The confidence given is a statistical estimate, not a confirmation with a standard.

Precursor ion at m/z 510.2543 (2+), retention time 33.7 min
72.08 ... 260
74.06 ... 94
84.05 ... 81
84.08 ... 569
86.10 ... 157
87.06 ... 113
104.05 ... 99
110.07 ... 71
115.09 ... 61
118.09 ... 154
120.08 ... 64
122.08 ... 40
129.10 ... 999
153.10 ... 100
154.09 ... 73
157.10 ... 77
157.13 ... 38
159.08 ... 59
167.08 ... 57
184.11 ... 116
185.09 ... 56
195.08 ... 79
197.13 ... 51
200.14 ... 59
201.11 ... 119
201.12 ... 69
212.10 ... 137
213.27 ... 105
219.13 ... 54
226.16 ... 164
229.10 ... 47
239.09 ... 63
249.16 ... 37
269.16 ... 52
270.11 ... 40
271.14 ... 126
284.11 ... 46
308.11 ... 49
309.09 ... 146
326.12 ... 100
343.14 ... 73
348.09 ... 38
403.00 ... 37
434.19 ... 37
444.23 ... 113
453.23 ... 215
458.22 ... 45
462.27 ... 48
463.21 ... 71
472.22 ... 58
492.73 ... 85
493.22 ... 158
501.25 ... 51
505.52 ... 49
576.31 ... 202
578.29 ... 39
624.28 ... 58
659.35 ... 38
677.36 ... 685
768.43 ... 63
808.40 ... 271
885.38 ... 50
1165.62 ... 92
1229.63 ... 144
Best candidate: NPMTNRSTV - 99%
Mods: none
Formula: C40H70N14O15S
Precursor mass error: +7.3 ppm
Precursor neutral mass: 1018.494 Da
Fragment matches: 72.08 is imm(V), 74.06 is imm(T), 87.06 is a1, 104.05 is imm(M), 118.09 is y1, 184.11 is a2, 195.08 is b2-NH3, 201.12 is y2-H2O, 212.10 is b2, 219.13 is y2, 326.12 is b3-NH3, 343.14 is b3, 444.23 is y8-H2O^2, 453.23 is y8^2, 462.27 is y4, 501.25 is p-H2O^2, 576.31 is y5, 659.35 is y6-H2O, 677.36 is y6, 808.40 is y7

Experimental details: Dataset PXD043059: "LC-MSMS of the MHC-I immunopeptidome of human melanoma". Species of origin: Homo sapiens. Sample conditions: extract: MHC class I immunoprecipitated peptides. No protease digestion was performed before the peptides were measured. Instrument of acquisition: orbitrap.